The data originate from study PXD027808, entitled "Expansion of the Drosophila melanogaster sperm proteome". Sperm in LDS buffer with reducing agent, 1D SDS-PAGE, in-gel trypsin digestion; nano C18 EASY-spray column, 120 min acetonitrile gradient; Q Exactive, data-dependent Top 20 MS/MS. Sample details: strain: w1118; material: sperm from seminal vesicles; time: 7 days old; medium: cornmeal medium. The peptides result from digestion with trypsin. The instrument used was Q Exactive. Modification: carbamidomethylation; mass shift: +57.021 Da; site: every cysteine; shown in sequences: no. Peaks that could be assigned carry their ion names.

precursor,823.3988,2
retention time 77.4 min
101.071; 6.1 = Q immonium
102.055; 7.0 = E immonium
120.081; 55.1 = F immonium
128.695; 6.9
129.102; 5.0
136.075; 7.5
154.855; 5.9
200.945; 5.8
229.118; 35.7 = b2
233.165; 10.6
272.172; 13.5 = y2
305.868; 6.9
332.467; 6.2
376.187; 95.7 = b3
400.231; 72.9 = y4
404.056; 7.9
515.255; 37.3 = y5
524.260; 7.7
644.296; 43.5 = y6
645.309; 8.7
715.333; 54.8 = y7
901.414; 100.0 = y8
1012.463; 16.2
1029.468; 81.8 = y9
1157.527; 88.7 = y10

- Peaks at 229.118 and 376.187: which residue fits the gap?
  A residue mass of 147.068, that of phenylalanine (F), matches the observed gap of 147.069.

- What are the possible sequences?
  IDFIQQWAEN[+0.9840]GAPR
Estimated probability: 99%

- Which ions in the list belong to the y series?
  y2, y4, y5, y6, y7, y8, y9 and y10.

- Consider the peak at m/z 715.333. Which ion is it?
  You are looking at y7 at m/z 715.333, which corresponds to the last 7 residues (AENGAPR), charge 1+.

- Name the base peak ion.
  The peak at m/z 901.414 is y8: the last 8 residues (WAENGAPR), charge 1+.